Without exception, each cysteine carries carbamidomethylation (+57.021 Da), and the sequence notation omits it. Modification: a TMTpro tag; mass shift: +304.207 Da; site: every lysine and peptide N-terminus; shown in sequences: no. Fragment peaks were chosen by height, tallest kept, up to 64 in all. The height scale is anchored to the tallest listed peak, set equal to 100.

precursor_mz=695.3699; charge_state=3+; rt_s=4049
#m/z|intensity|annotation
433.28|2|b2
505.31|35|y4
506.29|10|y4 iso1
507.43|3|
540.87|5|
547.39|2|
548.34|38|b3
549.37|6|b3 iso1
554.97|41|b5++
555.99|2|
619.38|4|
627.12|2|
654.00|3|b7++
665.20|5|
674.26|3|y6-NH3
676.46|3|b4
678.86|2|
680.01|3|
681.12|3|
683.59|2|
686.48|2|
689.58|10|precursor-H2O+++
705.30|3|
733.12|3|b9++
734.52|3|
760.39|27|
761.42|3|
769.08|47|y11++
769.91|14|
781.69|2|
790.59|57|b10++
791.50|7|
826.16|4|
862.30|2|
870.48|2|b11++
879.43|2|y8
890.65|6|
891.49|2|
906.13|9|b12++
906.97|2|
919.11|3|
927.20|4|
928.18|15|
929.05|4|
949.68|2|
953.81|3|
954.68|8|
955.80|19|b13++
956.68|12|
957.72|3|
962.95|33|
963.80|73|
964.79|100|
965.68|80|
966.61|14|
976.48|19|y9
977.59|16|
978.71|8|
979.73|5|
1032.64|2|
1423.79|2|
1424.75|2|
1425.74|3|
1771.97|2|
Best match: GADQKPTSADCAVR - 99%
Modifications: only the fixed ones
Molecular formula: C74[13C]14H148N22[15N]4O29S
Calculated mass: 2083.0977 Da
Matched intensity: 38%
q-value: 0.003
Taxon: Homo sapiens
Neutral mass: 2083.088 Da

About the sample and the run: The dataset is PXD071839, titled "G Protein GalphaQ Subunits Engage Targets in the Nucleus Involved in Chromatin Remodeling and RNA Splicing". The sample analysed here came from Homo sapiens. Proteolysis: trypsin. MS/MS on Orbitrap Fusion, fragmentation by CID. The fragment scans are low resolution (about ±0.5 m/z).